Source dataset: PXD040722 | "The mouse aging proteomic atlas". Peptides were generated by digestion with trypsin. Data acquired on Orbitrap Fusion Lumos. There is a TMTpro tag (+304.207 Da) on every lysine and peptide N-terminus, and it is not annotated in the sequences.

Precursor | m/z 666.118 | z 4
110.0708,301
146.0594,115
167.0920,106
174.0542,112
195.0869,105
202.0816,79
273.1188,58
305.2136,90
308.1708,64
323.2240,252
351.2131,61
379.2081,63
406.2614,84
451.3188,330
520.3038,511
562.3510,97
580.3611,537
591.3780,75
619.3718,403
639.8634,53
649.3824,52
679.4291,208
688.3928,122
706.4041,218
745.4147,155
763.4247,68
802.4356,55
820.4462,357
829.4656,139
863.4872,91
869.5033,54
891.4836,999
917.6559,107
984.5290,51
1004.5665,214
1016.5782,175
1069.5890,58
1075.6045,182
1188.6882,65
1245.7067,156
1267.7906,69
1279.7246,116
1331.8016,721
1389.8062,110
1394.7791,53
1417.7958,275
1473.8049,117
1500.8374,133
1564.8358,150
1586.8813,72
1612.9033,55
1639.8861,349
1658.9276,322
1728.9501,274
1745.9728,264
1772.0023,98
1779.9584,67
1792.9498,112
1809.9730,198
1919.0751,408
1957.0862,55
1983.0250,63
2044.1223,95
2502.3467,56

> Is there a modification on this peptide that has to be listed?
Yes, specifically oxidation on M7 and oxidation to kynurenine on W10.

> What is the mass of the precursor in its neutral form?
2660.443 Da; that is (m/z − 1.00728) times 4.

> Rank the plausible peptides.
{"RKEEEHM[Oxidation]IDW[Trp->Kynurenin]VEK": "good"}

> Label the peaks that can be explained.
451.3188 is y1 +K; 580.3611 is y2 +E; 679.4291 is y3 +V; 869.5033 is y4 +W[Trp->Kynurenin]; 984.5290 is y5 +D; 1417.7958 is b6; 1564.8358 is b7 +M[Oxidation]; 1792.9498 is b9 +ID; 1983.0250 is b10 +W[Trp->Kynurenin]; 562.3510 is y2-H2O; 1500.8374 is b7-CH4SO; 1728.9501 is b9-CH4SO; 1389.8062 is a6; 110.0708 is H immonium; 305.2136 is tag ion

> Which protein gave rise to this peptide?
ATP synthase peripheral stalk subunit b, mitochondrial (Atp5pb, Q9CQQ7), residues 209 to 221.